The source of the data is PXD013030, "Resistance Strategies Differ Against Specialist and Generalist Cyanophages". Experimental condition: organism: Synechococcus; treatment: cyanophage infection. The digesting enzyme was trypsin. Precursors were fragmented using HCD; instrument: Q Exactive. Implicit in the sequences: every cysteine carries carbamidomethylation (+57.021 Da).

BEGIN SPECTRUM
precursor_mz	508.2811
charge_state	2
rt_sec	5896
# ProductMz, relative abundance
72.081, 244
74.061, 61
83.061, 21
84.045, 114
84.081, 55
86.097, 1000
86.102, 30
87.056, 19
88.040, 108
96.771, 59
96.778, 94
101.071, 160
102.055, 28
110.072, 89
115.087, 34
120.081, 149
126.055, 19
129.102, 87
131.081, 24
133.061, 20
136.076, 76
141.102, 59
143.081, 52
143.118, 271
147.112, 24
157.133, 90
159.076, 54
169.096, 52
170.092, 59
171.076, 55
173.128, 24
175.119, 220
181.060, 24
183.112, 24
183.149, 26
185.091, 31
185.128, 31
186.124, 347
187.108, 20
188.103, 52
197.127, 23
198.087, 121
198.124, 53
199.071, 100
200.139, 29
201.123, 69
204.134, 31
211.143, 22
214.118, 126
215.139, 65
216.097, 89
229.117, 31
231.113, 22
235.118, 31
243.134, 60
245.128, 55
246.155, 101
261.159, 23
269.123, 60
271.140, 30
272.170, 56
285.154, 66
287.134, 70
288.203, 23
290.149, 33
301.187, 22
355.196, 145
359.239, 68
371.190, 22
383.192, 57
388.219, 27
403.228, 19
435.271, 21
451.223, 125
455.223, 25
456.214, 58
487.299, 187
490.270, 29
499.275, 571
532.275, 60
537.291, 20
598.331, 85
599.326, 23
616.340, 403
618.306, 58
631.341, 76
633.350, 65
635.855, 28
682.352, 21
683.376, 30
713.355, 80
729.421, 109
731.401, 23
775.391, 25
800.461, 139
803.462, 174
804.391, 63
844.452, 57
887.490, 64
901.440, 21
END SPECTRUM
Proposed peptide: QSAIEQLAR
Conf.: 99%
Not ruled out: none found
Elemental formula: C42H74N14O15
Matched intensity: 49%
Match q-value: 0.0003
Neutral mass: 1014.548 Da
Fragment ions:
- 86.097: immonium L/I
- 499.275: precursor-H2O++
- 616.340: y5+
- 175.119: y1+
- 487.299: y4+
- 101.071: a1+
- 800.461: y7+
- 198.087: b2-H2O+
- 84.045: immonium E-H2O
- 729.421: y6+
- 246.155: y2+
- 199.071: b2-NH3+
- 157.133: int(AI-CO)
- 216.097: b2+
- 598.331: y5-H2O+
- 287.134: b3+
- 359.239: y3+
- 215.139: int(IE-CO)
- 887.490: y8+
- 269.123: b3-H2O+
- 243.134: int(IE)
- 383.192: b4-NH3+
- 159.076: int(SA)
- 188.103: a2+
- 185.128: int(AI)
- 102.055: immonium E
- 131.081: int(SA-CO)
- 371.190: int(IEQ)